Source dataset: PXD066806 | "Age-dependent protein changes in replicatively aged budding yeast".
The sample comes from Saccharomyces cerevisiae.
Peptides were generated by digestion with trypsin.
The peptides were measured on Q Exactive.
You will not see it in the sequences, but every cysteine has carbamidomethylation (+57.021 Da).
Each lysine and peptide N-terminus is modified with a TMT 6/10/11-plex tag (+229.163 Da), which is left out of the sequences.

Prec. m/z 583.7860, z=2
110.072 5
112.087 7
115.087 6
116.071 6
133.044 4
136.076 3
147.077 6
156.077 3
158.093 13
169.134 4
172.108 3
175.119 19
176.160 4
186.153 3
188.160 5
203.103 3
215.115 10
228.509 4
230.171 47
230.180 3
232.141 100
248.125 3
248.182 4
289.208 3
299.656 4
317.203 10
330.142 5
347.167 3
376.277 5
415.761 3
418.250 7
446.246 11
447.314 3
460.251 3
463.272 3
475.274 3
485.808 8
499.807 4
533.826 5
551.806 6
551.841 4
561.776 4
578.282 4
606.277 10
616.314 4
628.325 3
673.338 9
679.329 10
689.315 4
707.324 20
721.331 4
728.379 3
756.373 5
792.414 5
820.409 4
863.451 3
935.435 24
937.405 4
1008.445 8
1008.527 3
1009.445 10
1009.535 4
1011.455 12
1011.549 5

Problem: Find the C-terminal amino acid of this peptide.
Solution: Arginine, written R.

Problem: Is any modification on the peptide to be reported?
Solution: No modification to report.

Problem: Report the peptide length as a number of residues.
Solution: Peptide length = 8 residues.

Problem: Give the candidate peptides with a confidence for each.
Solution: SECTIDGR
Confidence: 99%

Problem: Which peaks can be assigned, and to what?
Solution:
- 232.141: y(2)
- 230.171: cleaved tag
- 935.435: b(6)
- 707.324: b(4)
- 175.119: y(1)
- 158.093: y(1)-NH3
- 446.246: b(2)
- 679.329: a(4)
- 606.277: b(3)
- 215.115: y(2)-NH3
- 317.203: b(1)
- 418.250: a(2)
- 112.087: imm(R-NH3)
- 792.414: a(5)
- 330.142: y(3)-NH3
- 689.315: b(4)-H2O
- 578.282: a(3)
- 820.409: b(5)
- 133.044: imm(C(cam))
- 721.331: y(6)
- 289.208: a(1)
- 460.251: y(4)
- 347.167: y(3)

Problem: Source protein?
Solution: Protein SOK1 (SOK1, P40317), residues 792 to 799.